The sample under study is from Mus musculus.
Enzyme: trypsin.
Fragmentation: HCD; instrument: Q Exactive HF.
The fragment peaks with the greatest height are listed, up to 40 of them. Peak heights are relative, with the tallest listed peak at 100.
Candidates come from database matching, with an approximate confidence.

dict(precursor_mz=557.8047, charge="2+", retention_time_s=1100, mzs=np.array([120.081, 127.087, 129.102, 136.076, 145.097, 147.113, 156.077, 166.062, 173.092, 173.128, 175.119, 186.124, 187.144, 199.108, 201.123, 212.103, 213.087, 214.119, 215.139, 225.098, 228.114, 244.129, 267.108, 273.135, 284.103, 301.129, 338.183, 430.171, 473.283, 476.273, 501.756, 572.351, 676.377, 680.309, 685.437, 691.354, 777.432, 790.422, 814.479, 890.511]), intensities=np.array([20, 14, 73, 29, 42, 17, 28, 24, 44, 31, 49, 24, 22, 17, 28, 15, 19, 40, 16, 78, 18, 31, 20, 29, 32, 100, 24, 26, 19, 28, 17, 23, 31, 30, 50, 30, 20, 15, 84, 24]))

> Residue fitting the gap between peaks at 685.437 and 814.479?
Taking the difference yields 129.042, in agreement with glutamate (E), residue mass 129.043.

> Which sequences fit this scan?
YHELVVQAR - near certain, 99%

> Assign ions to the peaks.
b2: 301.129
y7: 814.479
y6: 685.437
y1: 175.119
a2: 273.135
immonium Y: 136.076
y8 2+: 476.273
b3: 430.171
y5: 572.351
y4: 473.283

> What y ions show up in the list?
y1, y4, y5, y6, y7 and y8.